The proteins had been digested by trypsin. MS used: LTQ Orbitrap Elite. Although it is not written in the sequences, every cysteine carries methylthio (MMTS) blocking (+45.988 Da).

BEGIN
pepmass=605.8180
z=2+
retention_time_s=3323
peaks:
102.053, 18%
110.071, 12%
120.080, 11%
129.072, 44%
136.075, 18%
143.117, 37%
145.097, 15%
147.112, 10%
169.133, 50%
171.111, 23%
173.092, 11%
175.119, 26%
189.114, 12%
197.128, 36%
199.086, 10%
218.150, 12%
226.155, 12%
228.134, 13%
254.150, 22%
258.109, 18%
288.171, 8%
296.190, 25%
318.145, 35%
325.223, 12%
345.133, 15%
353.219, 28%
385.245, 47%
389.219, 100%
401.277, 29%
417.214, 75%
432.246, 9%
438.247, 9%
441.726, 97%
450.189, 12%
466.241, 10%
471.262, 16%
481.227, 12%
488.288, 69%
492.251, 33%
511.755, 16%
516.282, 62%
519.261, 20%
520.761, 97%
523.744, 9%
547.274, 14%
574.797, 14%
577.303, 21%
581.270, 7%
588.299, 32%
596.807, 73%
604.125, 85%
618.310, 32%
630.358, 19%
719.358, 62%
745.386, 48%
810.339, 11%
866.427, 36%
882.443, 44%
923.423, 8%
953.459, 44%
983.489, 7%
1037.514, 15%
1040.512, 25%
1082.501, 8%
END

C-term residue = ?
Arginine (R).

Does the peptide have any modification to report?
No, there is none to report.

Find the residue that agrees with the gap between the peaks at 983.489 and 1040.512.
They sit 57.023 apart, and that matches glycine (G) (residue mass 57.021).

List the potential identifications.
1. GLGTHDNDLIR - 0.90

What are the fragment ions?
y1 at 175.119; y5 at 630.358; y6 at 745.386; y7 at 882.443; y7²⁺ at 441.726; y8 at 983.489; y8²⁺ at 492.251; y9 at 1040.512; y9²⁺ at 520.761; y10²⁺ at 577.303; b2 at 171.111; b3 at 228.134; b5 at 466.241; b6 at 581.270; b8 at 810.339; b9 at 923.423; y9-H2O²⁺ at 511.755; a2 at 143.117; a5 at 438.247; precursor-H2O²⁺ at 596.807; imm. H at 110.071

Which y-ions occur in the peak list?
y1, y5, y6, y7, y8, y9 and y10.

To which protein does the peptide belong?
Annexin (HPBE_LOCUS16847, A0A3P8E4E5), residues 211 to 221.

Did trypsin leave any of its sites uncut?
Zero.

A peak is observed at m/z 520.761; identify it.
The ion y9²⁺ gives the peak at m/z 520.761; it corresponds to the last 9 residues (GTHDNDLIR), charge 2+.